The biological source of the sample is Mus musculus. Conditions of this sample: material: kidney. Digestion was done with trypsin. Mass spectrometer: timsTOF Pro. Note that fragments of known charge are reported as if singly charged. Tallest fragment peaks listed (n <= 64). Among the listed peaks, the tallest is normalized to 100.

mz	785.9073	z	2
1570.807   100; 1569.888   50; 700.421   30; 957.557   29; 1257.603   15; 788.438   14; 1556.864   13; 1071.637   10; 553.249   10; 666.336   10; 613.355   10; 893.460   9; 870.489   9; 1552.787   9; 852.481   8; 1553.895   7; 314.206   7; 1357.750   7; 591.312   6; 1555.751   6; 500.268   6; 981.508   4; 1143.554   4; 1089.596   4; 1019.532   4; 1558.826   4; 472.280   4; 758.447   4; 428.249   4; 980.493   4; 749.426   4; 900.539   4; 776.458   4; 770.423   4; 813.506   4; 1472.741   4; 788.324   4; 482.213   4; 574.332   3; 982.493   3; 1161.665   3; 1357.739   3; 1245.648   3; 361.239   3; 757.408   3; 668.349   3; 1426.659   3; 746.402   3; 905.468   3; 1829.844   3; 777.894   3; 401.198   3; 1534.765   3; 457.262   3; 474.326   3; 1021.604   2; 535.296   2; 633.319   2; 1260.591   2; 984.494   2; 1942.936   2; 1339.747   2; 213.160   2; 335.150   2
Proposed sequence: VK[hydroxyisobutyryl]NYSNLLAFC[Carbamidomethyl]R (very likely)
Modifications: hydroxyisobutyrylation on K2 and carbamidomethylation on C11; Calculated mass: 1569.7973 Da; Explained intensity: 16%; Cleavages seen: 8 of 11; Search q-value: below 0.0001; Protein match: Metaxin-2 (Mtx2, O88441); Residues: 236-247; Organism: Mus musculus; Precursor neutral mass: 1569.800 Da
Ions assigned: 335.150 (y2); 482.213 (y3); 553.249 (y4); 666.336 (y5); 893.460 (y7); 980.493 (y8); 1143.554 (y9); 1257.603 (y10); 314.206 (b2); 428.249 (b3); 591.312 (b4); 905.468 (b7); 1089.596 (b9)